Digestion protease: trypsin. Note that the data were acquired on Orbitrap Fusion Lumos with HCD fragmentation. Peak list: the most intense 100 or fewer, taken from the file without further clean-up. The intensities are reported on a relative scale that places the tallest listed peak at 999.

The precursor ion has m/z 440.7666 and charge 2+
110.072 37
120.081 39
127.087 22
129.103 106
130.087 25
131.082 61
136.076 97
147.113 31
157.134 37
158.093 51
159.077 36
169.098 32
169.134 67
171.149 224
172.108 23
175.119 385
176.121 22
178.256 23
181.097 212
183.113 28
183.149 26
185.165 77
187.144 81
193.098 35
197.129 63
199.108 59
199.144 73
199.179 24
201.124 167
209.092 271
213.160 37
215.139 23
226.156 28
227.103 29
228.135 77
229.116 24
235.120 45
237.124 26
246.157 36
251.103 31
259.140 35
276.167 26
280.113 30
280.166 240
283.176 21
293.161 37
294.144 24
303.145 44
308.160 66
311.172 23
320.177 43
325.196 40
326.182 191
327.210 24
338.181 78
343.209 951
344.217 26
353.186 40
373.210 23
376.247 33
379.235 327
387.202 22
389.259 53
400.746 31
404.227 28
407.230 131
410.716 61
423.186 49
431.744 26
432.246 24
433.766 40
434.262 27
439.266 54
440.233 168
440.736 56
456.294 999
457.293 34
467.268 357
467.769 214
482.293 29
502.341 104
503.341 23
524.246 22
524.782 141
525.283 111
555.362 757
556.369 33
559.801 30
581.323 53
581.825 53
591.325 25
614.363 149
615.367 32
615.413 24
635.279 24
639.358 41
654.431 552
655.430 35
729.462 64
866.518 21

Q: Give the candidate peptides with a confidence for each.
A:
1. EPVVLPAR, 99%

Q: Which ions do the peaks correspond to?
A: 158.093 y1-NH3 | 169.098 int PA | 169.134 int PV-CO | 171.149 int VV-CO | 175.119 y1 | 176.121 y1 M+1 | 185.165 int VL-CO | 197.129 int PV | 199.108 a2 | 199.144 int VV | 209.092 b2-H2O | 213.160 int VL | 227.103 b2 | 246.157 y2 | 308.160 b3-H2O | 325.196 y3-H2O | 326.182 y3-NH3 | 343.209 y3 | 376.247 y7++ | 407.230 b4-H2O | 456.294 y4 | 457.293 y4 M+1 | 555.362 y5 | 556.369 y5 M+1 | 654.431 y6 | 655.430 y6 M+1

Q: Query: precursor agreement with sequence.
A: Expected m/z 440.7662; deviation +1.0 ppm.

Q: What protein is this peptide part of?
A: DNA gyrase subunit A (gyrA, Q2RMJ1), residues 164 to 171; it is shared, with other genes numbering 1.

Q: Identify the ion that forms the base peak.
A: m/z 456.294: y4, the last 4 residues (LPAR), charge 1+.